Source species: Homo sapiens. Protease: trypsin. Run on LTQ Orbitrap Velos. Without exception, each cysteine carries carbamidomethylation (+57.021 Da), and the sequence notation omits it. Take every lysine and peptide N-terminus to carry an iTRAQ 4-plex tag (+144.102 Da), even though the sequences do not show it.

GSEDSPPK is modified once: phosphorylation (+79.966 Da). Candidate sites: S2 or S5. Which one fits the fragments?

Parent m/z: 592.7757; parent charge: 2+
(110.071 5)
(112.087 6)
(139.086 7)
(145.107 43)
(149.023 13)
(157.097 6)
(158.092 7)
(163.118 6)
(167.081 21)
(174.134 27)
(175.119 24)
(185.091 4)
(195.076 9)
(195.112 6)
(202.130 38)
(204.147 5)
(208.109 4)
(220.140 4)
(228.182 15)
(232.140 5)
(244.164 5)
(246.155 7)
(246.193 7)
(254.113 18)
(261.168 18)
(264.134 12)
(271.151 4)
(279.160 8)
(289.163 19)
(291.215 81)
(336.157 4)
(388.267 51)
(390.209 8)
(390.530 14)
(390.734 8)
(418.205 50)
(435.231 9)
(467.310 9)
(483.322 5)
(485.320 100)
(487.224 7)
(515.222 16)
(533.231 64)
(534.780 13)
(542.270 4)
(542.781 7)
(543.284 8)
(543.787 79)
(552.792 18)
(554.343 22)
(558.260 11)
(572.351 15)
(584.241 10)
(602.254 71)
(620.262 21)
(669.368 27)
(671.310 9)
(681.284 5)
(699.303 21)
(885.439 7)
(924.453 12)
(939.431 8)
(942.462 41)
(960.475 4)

Putting the modification on S5 matches b2 at 289.163, b3 at 418.205 and b4 at 533.231; putting it on S2 does not. S5 carries the modification: GSEDS[Phospho]PPK.

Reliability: 0.99
Annotated peaks: 145.107: whole tag; 174.134: a1; 195.112: int. PP; 202.130: b1; 261.168: a2; 271.151: b2-18; 289.163: b2; 291.215: y1; 388.267: y2; 390.209: a3; 418.205: b3; 467.310: y3-18; 485.320: y3; 515.222: b4-18; 533.231: b4; 543.787: precursor-98(2+); 554.343: y4-98; 602.254: b5-98; 669.368: y5-98; 699.303: b6-98; 885.439: y7-98